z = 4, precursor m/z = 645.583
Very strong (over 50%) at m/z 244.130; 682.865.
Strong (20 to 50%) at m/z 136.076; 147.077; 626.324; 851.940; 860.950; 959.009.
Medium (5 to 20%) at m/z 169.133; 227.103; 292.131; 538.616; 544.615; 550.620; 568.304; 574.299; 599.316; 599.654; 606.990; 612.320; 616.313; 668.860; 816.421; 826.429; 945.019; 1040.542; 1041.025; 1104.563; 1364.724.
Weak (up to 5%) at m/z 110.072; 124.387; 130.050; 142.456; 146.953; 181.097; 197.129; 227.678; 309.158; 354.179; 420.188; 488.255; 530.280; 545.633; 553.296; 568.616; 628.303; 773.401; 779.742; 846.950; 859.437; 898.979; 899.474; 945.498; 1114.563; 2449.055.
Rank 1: RPLEQQQPHHIPTSAPVYQQPQ
Conf.: 90%
Modifications: none
Elemental formula: C114H175N35O34
Theoretical neutral mass: 2578.3041 Da
Share of listed intensity explained: 72%
Bond coverage: 9 of 21
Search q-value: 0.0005
Protein match: LIM and SH3 domain protein 1 (LASP1, Q14847)
Protein positions: 154-175
Protein's organism: Homo sapiens
Specificity: one end was not made by the enzyme
Residues whose order the peaks leave open: R1-H10, P12-S14, P16-V17
Identified fragments:
147.08	y1
244.13	y2
859.44	y7
626.32	b10²⁺
1364.72	b11
682.87	b11²⁺
550.62	b14³⁺
860.95	b15²⁺
574.30	b15³⁺
959.01	b17²⁺
1040.54	b18²⁺
1104.56	b19²⁺
130.05	y1-NH3
227.10	y2-NH3
354.18	y3-H2O
773.40	b13-NH3²⁺
816.42	b14-H2O²⁺
851.94	b15-H2O²⁺
169.13	int PV-CO
197.13	int PV
292.13	int YQ
420.19	int YQQ
488.26	int PVYQ
553.30	int PTSAPV
616.31	int PVYQQ
110.07	imm. H
136.08	imm. Y

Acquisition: Organism of origin: Homo sapiens. Sample conditions: material: colon biopsy tissue; clinical group: severe ulcerative colitis; treatment: none (no infliximab history). Proteolysis was carried out with trypsin. Setup: Orbitrap Exploris 480, HCD.